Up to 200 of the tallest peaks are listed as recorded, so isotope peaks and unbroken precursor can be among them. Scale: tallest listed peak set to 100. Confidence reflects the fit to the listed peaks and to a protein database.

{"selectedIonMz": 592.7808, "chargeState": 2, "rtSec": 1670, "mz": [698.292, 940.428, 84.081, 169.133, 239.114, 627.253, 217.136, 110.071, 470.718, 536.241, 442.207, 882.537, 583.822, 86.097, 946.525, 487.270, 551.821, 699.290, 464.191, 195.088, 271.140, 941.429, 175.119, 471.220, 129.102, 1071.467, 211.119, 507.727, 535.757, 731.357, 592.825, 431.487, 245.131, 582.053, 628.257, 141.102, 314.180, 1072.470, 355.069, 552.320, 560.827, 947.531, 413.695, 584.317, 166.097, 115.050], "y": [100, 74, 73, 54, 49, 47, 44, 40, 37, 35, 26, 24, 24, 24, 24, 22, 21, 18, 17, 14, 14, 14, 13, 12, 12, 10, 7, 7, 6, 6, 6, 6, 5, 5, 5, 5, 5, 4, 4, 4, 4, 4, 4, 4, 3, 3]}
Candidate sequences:
1) LMK(+114.04)AYC(+57.02)ER (almost certain, 99%)
Elemental formula: C49H81N15O15S2 | Calculated mass: 1183.5478 Da | Cleavages seen: 6 of 7 | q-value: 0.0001 | Neutral mass: 1183.547 Da
Marked peaks: y1 at 175.119; y3 at 464.191; y4 at 627.253; y5 at 698.292; y6 at 940.428; y6++ at 470.718; y7 at 1071.467; y7++ at 536.241; b2 at 245.131; b3 at 487.270; b4-NH3++ at 271.140; a2 at 217.136; K(+114.04)A internal at 314.180; immonium L/I at 86.097; y6++ iso1 at 471.220; y4 iso1 at 628.257; y5 iso1 at 699.290; y6 iso1 at 941.429; y7 iso1 at 1072.470

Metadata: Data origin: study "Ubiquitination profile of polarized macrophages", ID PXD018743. The origin of the sample is Mus musculus. Experimental condition: material: macrophages; treatment: lipopolysaccharide; extract: K-ε-GG ubiquitin remnant peptide enrichment. Digestion enzyme: trypsin. Fragmentation: HCD; instrument: Q Exactive.